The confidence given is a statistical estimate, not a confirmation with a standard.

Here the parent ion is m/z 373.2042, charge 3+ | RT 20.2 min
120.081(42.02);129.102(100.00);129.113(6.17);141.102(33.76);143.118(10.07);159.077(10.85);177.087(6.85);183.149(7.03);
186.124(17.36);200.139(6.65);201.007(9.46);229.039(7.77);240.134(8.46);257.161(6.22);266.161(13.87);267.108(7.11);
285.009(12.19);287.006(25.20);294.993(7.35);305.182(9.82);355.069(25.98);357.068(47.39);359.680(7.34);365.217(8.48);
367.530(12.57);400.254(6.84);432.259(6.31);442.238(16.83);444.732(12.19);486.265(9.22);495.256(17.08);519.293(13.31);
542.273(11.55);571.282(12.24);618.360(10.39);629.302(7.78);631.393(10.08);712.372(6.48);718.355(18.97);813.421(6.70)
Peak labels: y2 +SA (177.087) | y3 +K (305.182) | y4 +H (442.238) | y5 +E (571.282) | y6 +F (718.355) | y6 2+ (359.680) | y8 2+ +GL (444.732) | y9 2+ +T (495.256) | b4 (400.254) | b7 +FEH (813.421) | y2-H2O (159.077) | parent-NH3 3+ (367.530) | internal-FEHK (542.273) | F immonium (120.081)
Matches:
1) KTGLFEHKSA	0.99
Molecular formula: C50H80N14O15 | Monoisotopic mass: 1116.5928 Da | Mass error: -1.8 ppm | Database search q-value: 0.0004 | Taxon: Homo sapiens | Measured neutral mass: 1116.591 Da

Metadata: Organism(s): Homo sapiens. Sample conditions: material: frontal cortex; clinical group: Alzheimer's disease. Cleavage enzyme: Lys-N. Instrument: Orbitrap Eclipse (fragmentation by HCD).